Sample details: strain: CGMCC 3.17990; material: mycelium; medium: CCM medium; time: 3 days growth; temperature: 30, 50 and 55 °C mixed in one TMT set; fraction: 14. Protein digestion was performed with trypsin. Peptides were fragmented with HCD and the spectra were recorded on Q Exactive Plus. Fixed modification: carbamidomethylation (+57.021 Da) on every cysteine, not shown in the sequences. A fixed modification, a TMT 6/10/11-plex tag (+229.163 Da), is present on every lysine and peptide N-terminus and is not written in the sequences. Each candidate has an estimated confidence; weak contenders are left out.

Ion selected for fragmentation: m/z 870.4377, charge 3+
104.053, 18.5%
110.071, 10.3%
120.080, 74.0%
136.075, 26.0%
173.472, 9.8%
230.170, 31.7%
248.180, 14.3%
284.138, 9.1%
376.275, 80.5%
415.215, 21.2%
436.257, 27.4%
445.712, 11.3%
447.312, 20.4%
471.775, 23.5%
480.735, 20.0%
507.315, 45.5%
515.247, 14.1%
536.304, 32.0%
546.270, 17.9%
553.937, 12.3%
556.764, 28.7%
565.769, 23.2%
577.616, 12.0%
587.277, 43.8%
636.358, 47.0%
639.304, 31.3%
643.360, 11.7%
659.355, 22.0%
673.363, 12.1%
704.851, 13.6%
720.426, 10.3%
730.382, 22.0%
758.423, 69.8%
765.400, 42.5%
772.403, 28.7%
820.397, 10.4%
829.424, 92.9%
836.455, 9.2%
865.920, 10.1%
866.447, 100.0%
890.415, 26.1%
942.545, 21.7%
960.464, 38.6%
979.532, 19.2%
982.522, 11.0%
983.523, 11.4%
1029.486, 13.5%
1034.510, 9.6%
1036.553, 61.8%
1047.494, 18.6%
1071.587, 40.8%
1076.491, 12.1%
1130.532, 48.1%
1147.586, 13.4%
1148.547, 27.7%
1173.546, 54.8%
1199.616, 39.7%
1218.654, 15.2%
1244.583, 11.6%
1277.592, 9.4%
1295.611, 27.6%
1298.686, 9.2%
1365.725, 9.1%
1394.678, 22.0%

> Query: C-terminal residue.
Lysine, symbol K.

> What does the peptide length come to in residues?
18 residues.

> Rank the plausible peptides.
  SNDLVLAEFFAPWCGHCK: 99%

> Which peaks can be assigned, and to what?
110.071 Imm-H | 120.080 Imm-F | 230.170 whole tag | 376.275 y1 | 445.712 y5 2+ | 536.304 y2 | 546.270 b3 | 587.277 y7 2+ | 659.355 b4 | 673.363 y3 | 730.382 y4 | 758.423 b5 | 890.415 y5 | 942.545 b7 | 1071.587 b8 | 1076.491 y6 | 1173.546 y7 | 1218.654 b9 | 1244.583 y8 | 1365.725 b10

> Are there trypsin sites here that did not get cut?
No site was missed.